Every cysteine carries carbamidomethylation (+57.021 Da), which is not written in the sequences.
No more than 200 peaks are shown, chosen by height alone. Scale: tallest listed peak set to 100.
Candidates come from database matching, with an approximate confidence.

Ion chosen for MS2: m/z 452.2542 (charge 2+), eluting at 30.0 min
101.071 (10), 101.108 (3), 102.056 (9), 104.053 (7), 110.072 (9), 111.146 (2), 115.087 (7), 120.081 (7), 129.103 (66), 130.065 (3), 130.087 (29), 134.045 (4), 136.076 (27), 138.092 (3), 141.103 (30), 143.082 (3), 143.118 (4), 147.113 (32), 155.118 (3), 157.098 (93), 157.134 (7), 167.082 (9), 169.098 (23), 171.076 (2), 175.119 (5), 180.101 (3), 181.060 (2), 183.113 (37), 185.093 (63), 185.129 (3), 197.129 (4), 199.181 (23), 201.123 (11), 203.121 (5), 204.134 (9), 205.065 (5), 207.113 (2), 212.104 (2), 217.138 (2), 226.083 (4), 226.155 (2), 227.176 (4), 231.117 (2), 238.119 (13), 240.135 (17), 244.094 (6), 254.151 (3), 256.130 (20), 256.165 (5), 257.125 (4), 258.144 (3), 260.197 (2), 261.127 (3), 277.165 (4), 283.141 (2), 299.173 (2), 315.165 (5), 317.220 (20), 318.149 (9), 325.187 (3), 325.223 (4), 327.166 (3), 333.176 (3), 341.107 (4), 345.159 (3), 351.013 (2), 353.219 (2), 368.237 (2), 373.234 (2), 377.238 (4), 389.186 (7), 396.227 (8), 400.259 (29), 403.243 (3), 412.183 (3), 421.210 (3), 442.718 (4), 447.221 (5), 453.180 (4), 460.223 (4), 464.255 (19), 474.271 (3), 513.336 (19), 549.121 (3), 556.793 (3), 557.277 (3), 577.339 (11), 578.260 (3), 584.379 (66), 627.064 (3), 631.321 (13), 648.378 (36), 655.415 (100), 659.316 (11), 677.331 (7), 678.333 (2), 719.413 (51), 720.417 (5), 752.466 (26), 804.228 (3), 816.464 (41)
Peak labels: 101.11 [imm. K]; 104.05 [imm. M]; 129.10 [y1-H2O+]; 130.09 [y1-NH3+]; 147.11 [y1+]; 157.10 [a2+]; 167.08 [b2-H2O+]; 185.09 [b2+]; 238.12 [b3-H2O+]; 240.14 [int PAA]; 256.13 [b3+]; 256.17 [int AAI]; 260.20 [y2+]; 299.17 [a4+]; 317.22 [y3+]; 318.15 [int IM[+15.9949]G]; 327.17 [b4+]; 353.22 [int PAAI]; 389.19 [int AIM[+15.9949]G]; 400.26 [y4-CH4SO+]; 447.22 [y4-NH3+]; 464.26 [y4+]; 513.34 [y5-CH4SO+]; 557.28 [int PAAIM[+15.9949]G]; 577.34 [y5+]; 584.38 [y6-CH4SO+]; 648.38 [y6+]; 655.42 [y7-CH4SO+]; 719.41 [y7+]; 720.42 [y7+ isotope]; 752.47 [y8-CH4SO+]; 816.46 [y8+]
First choice: SPAAIM[+15.9949]GLK (prob. 99%)
Elemental formula: C39H70N10O12S; Intensity explained: 66%; Bond coverage: 8 of 8; Measured neutral mass: 902.494 Da; Residues the ladder does not order: none

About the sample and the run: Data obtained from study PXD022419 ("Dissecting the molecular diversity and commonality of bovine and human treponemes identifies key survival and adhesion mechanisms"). The sample: material: cell pellet. Digestion: trypsin. The measurements were made on Q Exactive.